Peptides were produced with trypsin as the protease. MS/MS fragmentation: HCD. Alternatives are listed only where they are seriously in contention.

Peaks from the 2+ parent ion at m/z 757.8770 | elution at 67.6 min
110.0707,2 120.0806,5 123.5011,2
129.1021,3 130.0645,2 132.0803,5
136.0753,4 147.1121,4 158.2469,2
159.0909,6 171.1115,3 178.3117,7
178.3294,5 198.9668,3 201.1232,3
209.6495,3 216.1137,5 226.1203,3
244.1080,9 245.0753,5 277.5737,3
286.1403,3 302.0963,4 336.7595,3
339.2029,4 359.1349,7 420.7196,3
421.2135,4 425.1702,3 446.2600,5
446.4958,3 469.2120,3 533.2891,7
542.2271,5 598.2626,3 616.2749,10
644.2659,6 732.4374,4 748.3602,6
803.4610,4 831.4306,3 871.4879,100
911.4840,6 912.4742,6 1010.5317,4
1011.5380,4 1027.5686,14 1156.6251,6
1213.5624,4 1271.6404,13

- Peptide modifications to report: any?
  Yes, as follows: deamidation on Q13.

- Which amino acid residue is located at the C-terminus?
  Lysine [K].

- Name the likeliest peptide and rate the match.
  GWDEGVPQLSLGQ(deam)K
Est. probability: 95%

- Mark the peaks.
  y8 at 871.49 | y10 at 1027.57 | y12 at 1271.64 | a6 at 616.27 | b2 at 244.11 | y5 at 533.29 | b3 at 359.13 | b6 at 644.27 | y11 at 1156.63 | immonium W at 159.09 | internal-DE at 245.08 | y4 at 446.26 | a2 at 216.11 | internal-DEG at 302.10 | y1 at 147.11 | internal-PQL at 339.20 | internal-EGV at 286.14 | y1-H2O at 129.10 | internal-LS at 201.12 | internal-PQ at 226.12 | internal-LG at 171.11

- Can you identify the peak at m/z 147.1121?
  The annotation at m/z 147.1121 is y1, which stands for the last residue (K), charge 1+.